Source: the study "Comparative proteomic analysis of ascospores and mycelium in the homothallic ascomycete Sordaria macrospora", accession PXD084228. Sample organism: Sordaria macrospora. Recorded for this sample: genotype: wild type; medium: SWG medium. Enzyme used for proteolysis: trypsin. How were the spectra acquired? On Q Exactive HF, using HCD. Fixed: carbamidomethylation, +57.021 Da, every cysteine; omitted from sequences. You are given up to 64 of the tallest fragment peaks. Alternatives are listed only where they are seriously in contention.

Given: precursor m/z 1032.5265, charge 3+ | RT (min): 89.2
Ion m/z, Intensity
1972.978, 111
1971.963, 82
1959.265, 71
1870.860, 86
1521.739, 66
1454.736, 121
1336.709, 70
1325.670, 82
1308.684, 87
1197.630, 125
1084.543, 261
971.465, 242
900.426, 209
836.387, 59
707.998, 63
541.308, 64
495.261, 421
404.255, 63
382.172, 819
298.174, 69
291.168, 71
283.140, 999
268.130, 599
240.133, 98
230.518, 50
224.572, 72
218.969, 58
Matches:
- (fo)-APANLPSIFNATSTDIEQLLAAQCHIGSK | 0.40
Neutral mass: 3094.558 Da
Identified fragments:
a3 240.133
b3 268.130
int. PAN 283.140
y3 291.168
int. LPS 298.174
b4 382.172
y4 404.255
b5 495.261
y5 541.308
y8 900.426
y9 971.465
y10 1084.543
y11 1197.630
y12-NH3 1308.684
y13 1454.736
y18 1971.963
y18 iso1 1972.978